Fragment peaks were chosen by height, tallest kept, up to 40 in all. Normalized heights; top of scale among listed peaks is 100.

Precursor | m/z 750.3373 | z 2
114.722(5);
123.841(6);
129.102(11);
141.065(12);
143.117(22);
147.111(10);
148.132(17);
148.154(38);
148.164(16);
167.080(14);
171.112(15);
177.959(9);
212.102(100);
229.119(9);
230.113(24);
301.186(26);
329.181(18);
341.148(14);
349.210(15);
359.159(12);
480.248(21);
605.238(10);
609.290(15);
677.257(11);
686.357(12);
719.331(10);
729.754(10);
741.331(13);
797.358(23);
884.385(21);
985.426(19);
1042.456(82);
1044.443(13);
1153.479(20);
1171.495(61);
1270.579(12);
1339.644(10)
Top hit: GTAVEGTSGMEMTTK
Confidence: 99%
Formula: C59H102N16O25S2
Calculated monoisotopic mass: 1498.6643 Da
Precursor mass error: -2.9 ppm
Taxon: Homo sapiens
Neutral mass: 1498.660 Da
Order not fixed by the main ion series: G1-A3, G9-M10
Fragment annotation: y1-H2O at 129.102, b2-H2O at 141.065, internal-AV-CO at 143.117, y1 at 147.111, internal-AV at 171.112, b3-H2O at 212.102, internal-VE at 229.119, b3 at 230.113, a4 at 301.186, b4 at 329.181, y3 at 349.210, y4 at 480.248, y5 at 609.290, parent-H2O^2 at 741.331, y7 at 797.358, y8 at 884.385, y9 at 985.426, y10 at 1042.456, y11-H2O at 1153.479, y11 at 1171.495, y12 at 1270.579

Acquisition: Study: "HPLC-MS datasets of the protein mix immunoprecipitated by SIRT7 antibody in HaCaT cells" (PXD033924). Sample organism: Homo sapiens. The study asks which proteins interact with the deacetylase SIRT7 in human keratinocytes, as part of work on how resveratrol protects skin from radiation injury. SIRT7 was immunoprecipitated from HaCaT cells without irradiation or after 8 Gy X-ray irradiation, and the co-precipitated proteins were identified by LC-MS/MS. Experimental condition: strain: HaCaT; material: keratinocyte cell lysate; medium: DMEM with 10% fetal bovine serum. Digest: trypsin. Fragmentation: HCD; instrument: Orbitrap Fusion.